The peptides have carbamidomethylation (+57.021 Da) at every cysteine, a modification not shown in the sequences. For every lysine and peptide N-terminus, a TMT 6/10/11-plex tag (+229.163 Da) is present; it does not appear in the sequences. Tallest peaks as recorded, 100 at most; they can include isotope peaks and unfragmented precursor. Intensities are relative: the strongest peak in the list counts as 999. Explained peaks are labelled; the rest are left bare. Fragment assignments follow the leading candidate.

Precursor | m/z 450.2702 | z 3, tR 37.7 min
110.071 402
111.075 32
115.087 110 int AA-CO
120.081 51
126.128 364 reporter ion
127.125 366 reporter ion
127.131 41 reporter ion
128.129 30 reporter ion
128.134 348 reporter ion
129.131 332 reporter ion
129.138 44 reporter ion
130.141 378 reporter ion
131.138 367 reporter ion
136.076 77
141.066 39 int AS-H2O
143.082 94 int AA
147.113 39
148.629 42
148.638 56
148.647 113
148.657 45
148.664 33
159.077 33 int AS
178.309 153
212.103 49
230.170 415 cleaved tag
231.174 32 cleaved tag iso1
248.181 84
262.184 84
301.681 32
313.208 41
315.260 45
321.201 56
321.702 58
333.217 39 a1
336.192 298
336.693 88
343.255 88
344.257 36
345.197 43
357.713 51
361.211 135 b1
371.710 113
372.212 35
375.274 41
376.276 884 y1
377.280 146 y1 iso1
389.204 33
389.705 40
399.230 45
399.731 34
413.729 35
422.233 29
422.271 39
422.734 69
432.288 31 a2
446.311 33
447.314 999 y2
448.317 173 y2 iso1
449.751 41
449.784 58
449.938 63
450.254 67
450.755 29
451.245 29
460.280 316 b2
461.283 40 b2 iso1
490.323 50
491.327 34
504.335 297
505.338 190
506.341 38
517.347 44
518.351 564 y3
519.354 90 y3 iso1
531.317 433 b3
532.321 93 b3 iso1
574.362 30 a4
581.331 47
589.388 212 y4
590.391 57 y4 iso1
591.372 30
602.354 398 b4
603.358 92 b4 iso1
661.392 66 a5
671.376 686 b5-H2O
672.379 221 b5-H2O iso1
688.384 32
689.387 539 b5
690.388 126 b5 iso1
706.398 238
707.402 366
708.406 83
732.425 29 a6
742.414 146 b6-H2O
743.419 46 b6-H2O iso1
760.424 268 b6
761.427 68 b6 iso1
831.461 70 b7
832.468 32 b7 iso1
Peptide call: MVAASAAAAK
Confidence: strong, 90%
PTMs: only the fixed ones | Monoisotopic mass: 1347.7950 Da | Precursor error: -4.6 ppm | Share of listed intensity explained: 70% | Bonds covered: 9 of 9 | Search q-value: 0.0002 | Observed mass: 1347.789 Da

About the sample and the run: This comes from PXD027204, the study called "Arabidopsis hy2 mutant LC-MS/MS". The sample was obtained from Arabidopsis thaliana. Experimental condition: strain: Col-4; material: seedlings; genotype: wild type; medium: half-strength Murashige and Skoog, 1% sucrose, agar; fraction: 5. Digestion protease: trypsin. Spectra were acquired by HCD fragmentation; the instrument was Orbitrap Fusion Lumos.